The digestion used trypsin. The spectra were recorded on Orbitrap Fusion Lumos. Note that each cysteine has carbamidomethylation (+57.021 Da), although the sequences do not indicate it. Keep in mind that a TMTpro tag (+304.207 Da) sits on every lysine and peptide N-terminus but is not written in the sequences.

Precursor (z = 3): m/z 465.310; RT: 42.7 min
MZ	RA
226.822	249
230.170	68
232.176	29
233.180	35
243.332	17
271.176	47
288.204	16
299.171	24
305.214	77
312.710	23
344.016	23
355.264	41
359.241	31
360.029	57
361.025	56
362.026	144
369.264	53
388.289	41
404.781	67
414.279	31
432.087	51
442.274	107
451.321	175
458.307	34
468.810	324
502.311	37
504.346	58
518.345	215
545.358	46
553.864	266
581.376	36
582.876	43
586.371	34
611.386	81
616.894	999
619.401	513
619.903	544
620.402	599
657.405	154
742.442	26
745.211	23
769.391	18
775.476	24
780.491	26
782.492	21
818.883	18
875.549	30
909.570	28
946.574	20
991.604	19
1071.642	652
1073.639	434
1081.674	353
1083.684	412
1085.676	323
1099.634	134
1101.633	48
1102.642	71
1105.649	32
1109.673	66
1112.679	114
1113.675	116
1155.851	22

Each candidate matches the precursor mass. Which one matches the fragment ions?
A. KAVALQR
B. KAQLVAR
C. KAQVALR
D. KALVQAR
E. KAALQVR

Candidate C. Matched b and y ions per candidate: 4 for A, 6 for B, 10 for C, 4 for D and 4 for E.

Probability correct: 98%
Ion assignments: 288.204 (y2), 359.241 (y3), 458.307 (y4), 586.371 (y5), 657.405 (y6), 369.264 (b1^2+), 404.781 (b2^2+), 468.810 (b3^2+), 518.345 (b4^2+), 553.864 (b5^2+), 271.176 (y2-17), 305.214 (cleaved tag)